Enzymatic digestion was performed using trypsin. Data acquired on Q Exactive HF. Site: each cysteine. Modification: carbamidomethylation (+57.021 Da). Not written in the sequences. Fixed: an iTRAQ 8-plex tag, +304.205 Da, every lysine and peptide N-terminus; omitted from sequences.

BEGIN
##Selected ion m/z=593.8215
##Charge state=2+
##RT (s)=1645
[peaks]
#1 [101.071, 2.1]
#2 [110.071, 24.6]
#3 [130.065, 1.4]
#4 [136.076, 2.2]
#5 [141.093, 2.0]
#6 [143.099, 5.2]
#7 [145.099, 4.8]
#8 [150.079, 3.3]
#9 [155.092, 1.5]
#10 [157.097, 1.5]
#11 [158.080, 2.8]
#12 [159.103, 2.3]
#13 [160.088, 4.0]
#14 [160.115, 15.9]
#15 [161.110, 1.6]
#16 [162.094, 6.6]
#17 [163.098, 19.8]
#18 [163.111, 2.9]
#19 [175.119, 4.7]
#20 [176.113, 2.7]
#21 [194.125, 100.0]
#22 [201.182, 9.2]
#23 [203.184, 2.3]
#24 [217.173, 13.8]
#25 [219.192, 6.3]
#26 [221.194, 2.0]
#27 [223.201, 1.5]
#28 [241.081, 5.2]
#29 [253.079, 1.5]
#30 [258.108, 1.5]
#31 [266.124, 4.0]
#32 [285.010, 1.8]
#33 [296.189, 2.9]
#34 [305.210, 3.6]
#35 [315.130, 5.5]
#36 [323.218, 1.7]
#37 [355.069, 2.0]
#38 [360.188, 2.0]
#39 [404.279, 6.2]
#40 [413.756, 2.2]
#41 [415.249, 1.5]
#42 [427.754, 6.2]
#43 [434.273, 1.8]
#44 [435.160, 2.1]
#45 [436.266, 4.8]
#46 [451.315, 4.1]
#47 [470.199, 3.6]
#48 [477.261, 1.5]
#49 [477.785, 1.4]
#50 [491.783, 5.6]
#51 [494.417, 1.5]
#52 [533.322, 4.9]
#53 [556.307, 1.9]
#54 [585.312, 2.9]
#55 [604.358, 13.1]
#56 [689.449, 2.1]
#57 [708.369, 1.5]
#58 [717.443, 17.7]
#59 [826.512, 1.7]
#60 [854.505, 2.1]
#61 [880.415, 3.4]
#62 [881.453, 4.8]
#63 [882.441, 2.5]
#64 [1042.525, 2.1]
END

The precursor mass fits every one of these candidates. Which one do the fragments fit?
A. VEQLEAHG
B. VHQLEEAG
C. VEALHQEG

C, i.e. VEALHQEG.

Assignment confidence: confident
Identified fragments: 470.199 = y4+, 404.279 = b1+, 533.322 = b2+, 604.358 = b3+, 717.443 = b4+, 854.505 = b5+, 427.754 = b5++, 491.783 = b6++, 556.307 = b7++, 315.130 = y3-H2O+, 689.449 = a4+, 826.512 = a5+, 585.312 = parent-NH3++, 101.071 = imm(Q), 110.071 = imm(H), 305.210 = whole tag